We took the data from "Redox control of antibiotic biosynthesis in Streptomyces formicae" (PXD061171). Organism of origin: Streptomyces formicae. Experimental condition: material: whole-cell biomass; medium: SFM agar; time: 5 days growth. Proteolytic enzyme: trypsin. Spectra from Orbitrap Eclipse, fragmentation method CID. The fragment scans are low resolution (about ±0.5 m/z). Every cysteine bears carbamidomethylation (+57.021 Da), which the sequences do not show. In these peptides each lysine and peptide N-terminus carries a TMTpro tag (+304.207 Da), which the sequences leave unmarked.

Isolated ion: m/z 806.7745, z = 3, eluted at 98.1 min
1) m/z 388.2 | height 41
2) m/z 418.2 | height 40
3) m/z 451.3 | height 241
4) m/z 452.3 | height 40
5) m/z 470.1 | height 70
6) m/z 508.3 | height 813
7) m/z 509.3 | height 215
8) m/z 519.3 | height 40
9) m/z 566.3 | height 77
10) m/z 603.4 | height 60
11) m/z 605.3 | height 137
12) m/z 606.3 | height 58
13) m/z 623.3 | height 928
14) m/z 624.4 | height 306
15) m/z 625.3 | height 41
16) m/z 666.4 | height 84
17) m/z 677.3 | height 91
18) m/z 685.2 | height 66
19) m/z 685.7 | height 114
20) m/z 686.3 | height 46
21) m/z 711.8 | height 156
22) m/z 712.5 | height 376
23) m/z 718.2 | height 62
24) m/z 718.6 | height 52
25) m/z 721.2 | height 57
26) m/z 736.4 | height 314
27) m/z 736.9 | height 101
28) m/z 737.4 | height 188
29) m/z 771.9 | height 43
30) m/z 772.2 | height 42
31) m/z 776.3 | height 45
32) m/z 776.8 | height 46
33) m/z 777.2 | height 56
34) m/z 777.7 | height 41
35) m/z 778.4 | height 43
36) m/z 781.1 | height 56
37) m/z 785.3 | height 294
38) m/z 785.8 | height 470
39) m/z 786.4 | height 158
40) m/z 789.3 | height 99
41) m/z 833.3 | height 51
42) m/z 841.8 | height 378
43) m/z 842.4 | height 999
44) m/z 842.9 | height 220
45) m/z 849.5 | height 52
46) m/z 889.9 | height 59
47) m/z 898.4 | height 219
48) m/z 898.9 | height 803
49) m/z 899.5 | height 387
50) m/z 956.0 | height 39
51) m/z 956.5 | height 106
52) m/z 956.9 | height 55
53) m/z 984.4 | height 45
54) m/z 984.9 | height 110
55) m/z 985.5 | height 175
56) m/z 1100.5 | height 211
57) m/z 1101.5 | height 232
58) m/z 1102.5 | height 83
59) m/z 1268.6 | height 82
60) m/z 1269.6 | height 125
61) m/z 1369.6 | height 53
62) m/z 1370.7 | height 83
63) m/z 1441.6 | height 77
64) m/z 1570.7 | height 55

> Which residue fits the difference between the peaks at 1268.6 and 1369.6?
The residue matching the gap of 101.0 is threonine (T), residue mass 101.0.

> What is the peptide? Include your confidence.
TLFDGFDPATAELLDGK (very strong)

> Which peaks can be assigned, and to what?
{"y1": 451.3, "y2": 508.3, "y3": 623.3, "y4": 736.4, "y5": 849.5, "b2": 519.3, "b3": 666.4, "b6": 985.5, "b7": 1100.5, "b9": 1268.6, "b10": 1369.6, "b10(2+)": 685.7, "b12(2+)": 785.8, "b13(2+)": 842.4, "b14(2+)": 898.9, "b15(2+)": 956.5, "b16(2+)": 984.9, "y3-18": 605.3, "b11-18(2+)": 711.8, "b12-18(2+)": 776.3, "y1 isotope": 452.3, "y2 isotope": 509.3, "y3 isotope": 624.4}

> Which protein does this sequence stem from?
Putative oxidoreductase (KY5_6139, A0A291QI11), residues 2 to 18.